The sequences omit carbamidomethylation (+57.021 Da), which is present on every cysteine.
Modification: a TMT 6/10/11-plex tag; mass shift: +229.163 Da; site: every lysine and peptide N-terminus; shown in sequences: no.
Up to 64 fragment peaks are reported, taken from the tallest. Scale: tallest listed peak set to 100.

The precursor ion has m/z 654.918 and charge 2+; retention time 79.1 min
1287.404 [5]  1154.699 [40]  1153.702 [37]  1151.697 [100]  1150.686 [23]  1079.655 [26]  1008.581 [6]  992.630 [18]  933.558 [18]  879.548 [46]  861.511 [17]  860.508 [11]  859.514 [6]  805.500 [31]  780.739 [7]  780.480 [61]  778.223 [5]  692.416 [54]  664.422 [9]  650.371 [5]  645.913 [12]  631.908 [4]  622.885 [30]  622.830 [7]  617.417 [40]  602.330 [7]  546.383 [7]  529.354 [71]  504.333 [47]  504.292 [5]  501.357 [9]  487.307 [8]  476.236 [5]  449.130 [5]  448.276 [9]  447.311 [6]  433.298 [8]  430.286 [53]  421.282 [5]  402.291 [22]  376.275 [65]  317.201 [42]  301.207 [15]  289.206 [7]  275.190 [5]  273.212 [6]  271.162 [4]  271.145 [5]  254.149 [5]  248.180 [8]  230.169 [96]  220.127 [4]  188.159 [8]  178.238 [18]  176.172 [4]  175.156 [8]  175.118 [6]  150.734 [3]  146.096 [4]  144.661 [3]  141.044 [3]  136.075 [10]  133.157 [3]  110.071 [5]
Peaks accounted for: 376.275 [y(1)], 504.333 [y(2)], 617.417 [y(3)], 780.480 [y(4)], 879.548 [y(5)], 992.630 [y(6)], 317.201 [b(1)], 430.286 [b(2)], 529.354 [b(3)], 692.416 [b(4)], 805.500 [b(5)], 933.558 [b(6)], 487.307 [y(2)-NH3], 289.206 [a(1)], 402.291 [a(2)], 501.357 [a(3)], 664.422 [a(4)], 645.913 [parent-H2O++], 136.075 [immonium Y], 230.169 [whole tag]
Best hit: SIVYIQK
P(correct): 99%
Modifications: only the fixed ones | Calculated monoisotopic mass: 1307.8219 Da | Matched intensity: 59% | Bonds covered: 6 of 6 | Observed mass: 1307.821 Da | Residues the ladder does not order: none

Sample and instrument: This sample is of Felis catus origin. Sample details: material: kidney cortex. Digestion enzyme: trypsin. Instrument = Orbitrap Fusion Lumos.